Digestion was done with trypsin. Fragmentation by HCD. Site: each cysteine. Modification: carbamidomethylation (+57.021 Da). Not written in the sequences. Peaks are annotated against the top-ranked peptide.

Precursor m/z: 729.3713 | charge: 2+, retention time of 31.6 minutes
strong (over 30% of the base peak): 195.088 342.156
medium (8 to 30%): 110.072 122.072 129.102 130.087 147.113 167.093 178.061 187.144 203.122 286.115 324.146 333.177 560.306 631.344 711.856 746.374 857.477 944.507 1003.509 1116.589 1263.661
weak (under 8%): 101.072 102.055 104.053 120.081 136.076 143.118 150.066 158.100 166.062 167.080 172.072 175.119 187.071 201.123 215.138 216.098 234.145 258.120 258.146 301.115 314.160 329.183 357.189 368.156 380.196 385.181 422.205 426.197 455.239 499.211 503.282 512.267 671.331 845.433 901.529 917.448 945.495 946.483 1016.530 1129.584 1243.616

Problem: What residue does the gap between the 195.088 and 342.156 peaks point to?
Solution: The interval measures 147.068 and matches phenylalanine (F), residue mass 147.068.

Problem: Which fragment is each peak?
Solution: 147.11 -> y1 | 333.18 -> y3 | 503.28 -> y5 | 560.31 -> y6 | 631.34 -> y7 | 746.37 -> y8 | 845.43 -> y9 | 946.48 -> y10 | 1003.51 -> y11 | 1116.59 -> y12 | 1263.66 -> y13 | 195.09 -> b2 | 342.16 -> b3 | 455.24 -> b4 | 512.27 -> b5 | 129.10 -> y1-H2O | 130.09 -> y1-NH3 | 258.15 -> y2-H2O | 324.15 -> b3-H2O | 167.09 -> a2 | 314.16 -> a3 | 187.07 -> int(DA) | 201.12 -> int(TV) | 301.12 -> int(DAGG) | 102.06 -> E immonium | 110.07 -> H immonium | 120.08 -> F immonium

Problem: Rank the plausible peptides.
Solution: GHFIGTVDAGGIGEK
Estimated probability: 0.99
Other contenders: none close

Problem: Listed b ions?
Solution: b2, b3, b4 and b5.

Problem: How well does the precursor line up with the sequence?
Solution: Theoretical m/z 729.3728; mass error -2.1 ppm.

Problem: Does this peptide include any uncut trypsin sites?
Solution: There are none.

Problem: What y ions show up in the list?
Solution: y1, y3, y5, y6, y7, y8, y9, y10, y11, y12 and y13.